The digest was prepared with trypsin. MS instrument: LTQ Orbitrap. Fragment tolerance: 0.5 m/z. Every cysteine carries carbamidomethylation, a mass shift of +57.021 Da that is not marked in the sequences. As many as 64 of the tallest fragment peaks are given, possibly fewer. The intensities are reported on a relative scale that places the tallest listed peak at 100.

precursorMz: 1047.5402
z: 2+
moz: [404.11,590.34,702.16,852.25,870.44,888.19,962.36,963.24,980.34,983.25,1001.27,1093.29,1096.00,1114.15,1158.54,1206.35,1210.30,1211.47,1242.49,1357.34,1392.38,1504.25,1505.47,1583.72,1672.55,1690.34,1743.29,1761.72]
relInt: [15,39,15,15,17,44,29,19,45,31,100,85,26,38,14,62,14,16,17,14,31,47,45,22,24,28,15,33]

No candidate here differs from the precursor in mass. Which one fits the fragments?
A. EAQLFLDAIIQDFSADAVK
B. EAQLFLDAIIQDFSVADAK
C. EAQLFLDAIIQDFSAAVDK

The answer is EAQLFLDAIIQDFSVADAK, option B. b and y ion matches: 14 for A, 16 for B and 14 for C.

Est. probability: 99%
Peak identities:
| m/z | ion |
|---|---|
| 404.11 | y4 |
| 590.34 | y6 |
| 702.16 | b6 |
| 852.25 | y8 |
| 870.44 | b8-H2O |
| 888.19 | b8 |
| 962.36 | y9-H2O |
| 963.24 | y9-H2O 13C |
| 980.34 | y9 |
| 983.25 | b9-H2O or y18^2 |
| 1001.27 | b9 |
| 1093.29 | y10 |
| 1114.15 | b10 |
| 1206.35 | y11 |
| 1242.49 | b11 |
| 1357.34 | b12 |
| 1392.38 | y13 |
| 1672.55 | b15-H2O |
| 1761.72 | b16 |